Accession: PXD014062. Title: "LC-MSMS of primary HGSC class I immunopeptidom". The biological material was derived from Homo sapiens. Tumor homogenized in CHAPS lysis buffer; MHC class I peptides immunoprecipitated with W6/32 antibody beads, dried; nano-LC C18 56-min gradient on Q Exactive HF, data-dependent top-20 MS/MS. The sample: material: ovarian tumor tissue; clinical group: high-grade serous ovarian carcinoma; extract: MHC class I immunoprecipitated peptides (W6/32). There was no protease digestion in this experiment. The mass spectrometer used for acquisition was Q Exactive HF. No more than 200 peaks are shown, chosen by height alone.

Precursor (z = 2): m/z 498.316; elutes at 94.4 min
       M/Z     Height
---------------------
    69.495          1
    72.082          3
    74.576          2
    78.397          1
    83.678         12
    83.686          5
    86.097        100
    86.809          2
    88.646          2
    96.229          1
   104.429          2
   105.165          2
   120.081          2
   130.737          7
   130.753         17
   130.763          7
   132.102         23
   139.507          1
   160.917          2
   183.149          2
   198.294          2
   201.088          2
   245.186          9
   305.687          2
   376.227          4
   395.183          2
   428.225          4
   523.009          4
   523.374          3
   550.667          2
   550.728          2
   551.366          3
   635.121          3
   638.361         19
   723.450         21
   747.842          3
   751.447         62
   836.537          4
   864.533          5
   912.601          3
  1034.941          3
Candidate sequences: {"AEARPLLIL": "99%"}
Modifications: none; Molecular formula: C46H82N12O12; Calculated mass: 994.6175 Da; Backbone bonds with an ion: 5 of 8; Protein: Collagen alpha-2(V) chain (COL5A2, P05997); Location: 6-14; Protein's organism: Homo sapiens; Neutral mass: 994.617 Da; Order not fixed by the main ion series: A1-E2, A3-R4, P5-L6
Explained peaks: 86.097 is Imm-L/I, 132.102 is y1, 201.088 is b2, 245.186 is y2, 376.227 is b7++, 428.225 is b4, 638.361 is b6, 723.450 is a7, 751.447 is b7, 836.537 is a8, 864.533 is b8